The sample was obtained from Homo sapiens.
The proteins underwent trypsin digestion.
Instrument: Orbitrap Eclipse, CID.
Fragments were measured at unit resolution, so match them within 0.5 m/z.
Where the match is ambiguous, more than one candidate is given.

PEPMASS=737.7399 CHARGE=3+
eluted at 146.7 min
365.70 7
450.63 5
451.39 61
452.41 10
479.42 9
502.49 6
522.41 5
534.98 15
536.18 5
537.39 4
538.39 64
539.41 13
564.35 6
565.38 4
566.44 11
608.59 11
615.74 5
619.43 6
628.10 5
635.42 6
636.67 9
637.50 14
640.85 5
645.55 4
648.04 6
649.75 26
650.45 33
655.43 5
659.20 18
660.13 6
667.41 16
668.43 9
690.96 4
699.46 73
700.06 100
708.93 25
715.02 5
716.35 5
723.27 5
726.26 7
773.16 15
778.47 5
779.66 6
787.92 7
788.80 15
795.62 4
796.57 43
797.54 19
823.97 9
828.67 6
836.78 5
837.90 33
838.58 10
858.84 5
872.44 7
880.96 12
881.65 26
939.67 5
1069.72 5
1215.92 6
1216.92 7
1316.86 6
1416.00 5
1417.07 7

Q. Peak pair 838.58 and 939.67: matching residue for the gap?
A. The separation is 101.09, consistent with threonine (T) at residue mass 101.05.

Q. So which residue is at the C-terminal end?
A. Lysine (K).

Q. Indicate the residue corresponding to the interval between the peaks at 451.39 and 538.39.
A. Difference 87.00, in line with serine (S) (residue mass 87.03).

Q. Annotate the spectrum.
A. y1+ +K[TMTpro] (451.39), y2+ +S (538.39), y3+ +E (667.41), y4+ +E (796.57), y8++ (636.67), y12++ (823.97), b5+ (838.58), b6+ +T (939.67), b8++ +FE (608.59), b9+ +T (1316.86), b9++ (659.20), b11++ +VE (773.16), b12++ +E (837.90), b13++ +S (880.96), y4-H2O+ (778.47), b7-H2O++ (534.98), b10-H2O++ (699.46), b12-H2O++ (828.67), y1+ M+1 (452.41), y2+ M+1 (539.41), y3+ M+1 (668.43), y4+ M+1 (797.54)

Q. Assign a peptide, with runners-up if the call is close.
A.
1. [TMTpro]-LFSSVTFETVEESK[TMTpro] (prob. 99%)

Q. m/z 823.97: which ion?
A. m/z 823.97, ion y12++, the last 12 residues (SSVTFETVEESK), charge 2+.

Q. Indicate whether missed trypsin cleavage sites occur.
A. Zero missed sites.

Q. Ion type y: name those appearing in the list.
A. y1, y2, y3, y4, y8 and y12.